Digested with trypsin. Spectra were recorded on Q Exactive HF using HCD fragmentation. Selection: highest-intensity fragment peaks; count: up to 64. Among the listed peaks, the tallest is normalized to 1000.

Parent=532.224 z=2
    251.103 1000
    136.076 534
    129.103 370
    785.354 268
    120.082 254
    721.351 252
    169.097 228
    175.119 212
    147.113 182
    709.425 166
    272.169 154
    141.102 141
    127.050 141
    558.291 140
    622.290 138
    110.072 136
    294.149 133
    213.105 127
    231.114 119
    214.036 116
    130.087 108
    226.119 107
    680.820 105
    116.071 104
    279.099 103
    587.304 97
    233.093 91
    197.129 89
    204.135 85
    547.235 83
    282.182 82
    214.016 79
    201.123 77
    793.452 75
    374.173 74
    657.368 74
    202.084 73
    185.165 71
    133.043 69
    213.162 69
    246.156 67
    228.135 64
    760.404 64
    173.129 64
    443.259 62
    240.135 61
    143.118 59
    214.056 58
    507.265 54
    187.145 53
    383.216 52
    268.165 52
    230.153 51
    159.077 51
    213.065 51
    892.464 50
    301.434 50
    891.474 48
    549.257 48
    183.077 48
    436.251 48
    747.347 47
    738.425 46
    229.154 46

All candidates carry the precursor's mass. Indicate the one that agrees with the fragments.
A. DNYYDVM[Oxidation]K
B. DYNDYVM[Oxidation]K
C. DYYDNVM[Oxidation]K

C, peptide DYYDNVM[Oxidation]K. Matched b and y ion counts: 2 for A, 4 for B and 6 for C.

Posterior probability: 0.99
Peak annotations:
ion	m/z
y1-H2O+	129.103
y1-NH3+	130.087
immonium Y	136.076
y1+	147.113
a2+	251.103
b2+	279.099
y2+	294.149
y4+	507.265
y5-CH4SO+	558.291
y5+	622.290
y6-CH4SO+	721.351
y6+	785.354